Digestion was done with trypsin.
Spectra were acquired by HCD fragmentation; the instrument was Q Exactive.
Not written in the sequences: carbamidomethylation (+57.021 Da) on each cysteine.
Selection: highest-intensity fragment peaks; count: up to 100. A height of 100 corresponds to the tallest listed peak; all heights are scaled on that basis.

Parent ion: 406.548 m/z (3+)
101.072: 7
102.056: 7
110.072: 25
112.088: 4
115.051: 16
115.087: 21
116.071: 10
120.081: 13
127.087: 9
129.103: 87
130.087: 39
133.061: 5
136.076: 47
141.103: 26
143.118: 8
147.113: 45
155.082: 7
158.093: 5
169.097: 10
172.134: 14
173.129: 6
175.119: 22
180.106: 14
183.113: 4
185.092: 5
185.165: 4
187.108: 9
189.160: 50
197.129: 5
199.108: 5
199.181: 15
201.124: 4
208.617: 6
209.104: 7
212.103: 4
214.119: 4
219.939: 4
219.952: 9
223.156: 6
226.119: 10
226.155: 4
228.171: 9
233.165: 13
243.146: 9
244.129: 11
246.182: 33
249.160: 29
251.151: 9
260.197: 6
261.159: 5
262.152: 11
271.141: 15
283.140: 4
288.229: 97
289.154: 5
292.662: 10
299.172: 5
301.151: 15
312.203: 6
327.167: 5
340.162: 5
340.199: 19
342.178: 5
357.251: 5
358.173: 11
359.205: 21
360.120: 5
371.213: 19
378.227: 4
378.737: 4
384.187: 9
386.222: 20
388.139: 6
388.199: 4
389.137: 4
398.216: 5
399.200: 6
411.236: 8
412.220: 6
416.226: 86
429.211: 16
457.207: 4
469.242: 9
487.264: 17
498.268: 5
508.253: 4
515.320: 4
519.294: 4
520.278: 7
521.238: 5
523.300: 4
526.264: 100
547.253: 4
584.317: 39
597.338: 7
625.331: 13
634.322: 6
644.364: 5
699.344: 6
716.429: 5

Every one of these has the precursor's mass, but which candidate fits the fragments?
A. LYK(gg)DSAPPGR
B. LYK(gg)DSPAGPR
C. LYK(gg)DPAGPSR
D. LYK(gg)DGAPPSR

LYK(gg)DPAGPSR, listed as C. Ion matches (b and y): 6 for A, 6 for B, 12 for C and 9 for D.

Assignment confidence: 99%
Peaks accounted for: imm R-NH3 112.09, imm Y 136.08, y1-NH3 158.09, y1 175.12, y3 2+ 180.11, y4 2+ 208.62, int PAG 226.12, a2 249.16, y2 262.15, y6 2+ 292.66, y3-NH3 342.18, y3 359.21, y4-H2O 398.22, y4-NH3 399.20, y4 416.23, y5 487.26, b3 519.29, int YK(gg)D 521.24, int K(gg)DPA 526.26, y6 584.32, b4 634.32, y7 699.34